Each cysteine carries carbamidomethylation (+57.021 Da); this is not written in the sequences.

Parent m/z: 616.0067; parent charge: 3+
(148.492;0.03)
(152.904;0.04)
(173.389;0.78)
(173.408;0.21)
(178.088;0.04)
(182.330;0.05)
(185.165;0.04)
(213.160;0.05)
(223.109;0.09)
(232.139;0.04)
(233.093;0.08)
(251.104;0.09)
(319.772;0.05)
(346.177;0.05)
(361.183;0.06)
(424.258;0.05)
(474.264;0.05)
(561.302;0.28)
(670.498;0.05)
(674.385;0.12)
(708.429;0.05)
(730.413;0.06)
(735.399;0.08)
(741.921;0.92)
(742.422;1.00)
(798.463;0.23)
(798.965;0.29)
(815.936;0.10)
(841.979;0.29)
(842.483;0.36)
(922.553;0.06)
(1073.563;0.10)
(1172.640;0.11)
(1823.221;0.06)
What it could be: {"YSLPIRVDEVLSIEGR": 0.99}
Modified residues: none
Calculated monoisotopic mass: 1844.9996 Da
Precursor error: -0.7 ppm
Intensity explained: 71%
Bond coverage: 9 of 15
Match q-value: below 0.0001
From protein: Acyl-coenzyme A thioesterase THEM4 (FEAC_08760, A0A0D8FYJ2)
Protein positions: 78-93
Species: Ferrimicrobium acidiphilum
Precursor neutral mass: 1844.998 Da
Residues whose order the peaks leave open: P4-E9, G15-R16
Annotation: 185.165 is internal-VL-CO, 213.160 is internal-VL, 223.109 is a2, 232.139 is y2, 233.093 is b2-H2O, 251.104 is b2, 346.177 is b3-H2O, 361.183 is y3, 474.264 is y4, 561.302 is y5, 674.385 is y6, 741.921 is y13++, 742.422 is y13++ isotope, 798.463 is y14++, 798.965 is y14++ isotope, 841.979 is y15++, 842.483 is y15++ isotope, 1073.563 is b9, 1172.640 is b10

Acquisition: The sample material stems from Ferrimicrobium acidiphilum DSM 19497. Experimental condition: run type: fraction series; strain: DSM 19497; material: cells; fraction: basic reverse phase fraction 01. The digesting enzyme was trypsin. How were the spectra acquired? On Orbitrap Fusion, using HCD.